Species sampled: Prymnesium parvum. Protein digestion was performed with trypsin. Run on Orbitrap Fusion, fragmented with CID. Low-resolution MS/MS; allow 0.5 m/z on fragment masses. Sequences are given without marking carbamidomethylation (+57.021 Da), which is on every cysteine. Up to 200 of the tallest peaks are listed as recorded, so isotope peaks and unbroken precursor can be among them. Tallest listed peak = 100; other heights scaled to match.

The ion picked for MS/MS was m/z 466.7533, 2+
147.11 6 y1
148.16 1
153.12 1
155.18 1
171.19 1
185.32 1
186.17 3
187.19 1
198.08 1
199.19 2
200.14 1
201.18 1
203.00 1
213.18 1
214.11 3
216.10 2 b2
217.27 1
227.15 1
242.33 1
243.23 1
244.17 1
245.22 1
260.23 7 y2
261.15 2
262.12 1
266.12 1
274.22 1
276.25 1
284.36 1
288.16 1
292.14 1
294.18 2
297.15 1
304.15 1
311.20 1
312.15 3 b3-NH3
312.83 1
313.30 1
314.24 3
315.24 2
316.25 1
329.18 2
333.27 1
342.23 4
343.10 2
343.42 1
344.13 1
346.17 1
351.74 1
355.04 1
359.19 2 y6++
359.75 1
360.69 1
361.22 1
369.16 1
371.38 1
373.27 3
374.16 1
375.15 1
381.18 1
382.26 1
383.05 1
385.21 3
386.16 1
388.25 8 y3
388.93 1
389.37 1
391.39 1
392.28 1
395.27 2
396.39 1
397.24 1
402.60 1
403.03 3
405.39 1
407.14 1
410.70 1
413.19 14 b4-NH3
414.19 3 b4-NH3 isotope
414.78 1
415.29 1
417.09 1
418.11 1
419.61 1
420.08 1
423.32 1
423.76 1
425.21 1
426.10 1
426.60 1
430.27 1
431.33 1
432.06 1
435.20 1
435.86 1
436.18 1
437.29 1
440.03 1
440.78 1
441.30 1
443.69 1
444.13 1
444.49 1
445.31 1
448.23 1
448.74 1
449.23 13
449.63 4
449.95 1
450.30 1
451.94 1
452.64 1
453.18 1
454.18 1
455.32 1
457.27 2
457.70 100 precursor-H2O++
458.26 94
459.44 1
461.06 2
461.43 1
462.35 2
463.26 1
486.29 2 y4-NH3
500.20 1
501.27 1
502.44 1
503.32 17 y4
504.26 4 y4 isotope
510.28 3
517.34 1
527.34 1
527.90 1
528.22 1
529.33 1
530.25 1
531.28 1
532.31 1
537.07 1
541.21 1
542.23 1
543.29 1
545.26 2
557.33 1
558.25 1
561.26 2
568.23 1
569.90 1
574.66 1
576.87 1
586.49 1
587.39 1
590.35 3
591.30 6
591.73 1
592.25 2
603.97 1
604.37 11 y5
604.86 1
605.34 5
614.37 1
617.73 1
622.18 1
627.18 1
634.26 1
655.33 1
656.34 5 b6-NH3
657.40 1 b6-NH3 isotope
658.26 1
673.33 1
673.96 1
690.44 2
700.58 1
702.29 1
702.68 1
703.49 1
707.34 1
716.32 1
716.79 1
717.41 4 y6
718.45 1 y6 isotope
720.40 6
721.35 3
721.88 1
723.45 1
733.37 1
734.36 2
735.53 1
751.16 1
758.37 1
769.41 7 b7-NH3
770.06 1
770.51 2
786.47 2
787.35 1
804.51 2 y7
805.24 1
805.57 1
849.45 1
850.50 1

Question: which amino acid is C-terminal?
K, that is, lysine.

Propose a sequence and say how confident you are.
QSLTDQLK (0.99)

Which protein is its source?
BRK domain-containing protein (AB1Y20_013409, A0AB34IFQ7), residues 848 to 855.

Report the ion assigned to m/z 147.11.
m/z 147.11 corresponds to y1, i.e. the last residue (K), charge 1+.

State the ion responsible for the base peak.
For m/z 457.70, the assignment is precursor-H2O++: the whole peptide after loss of water.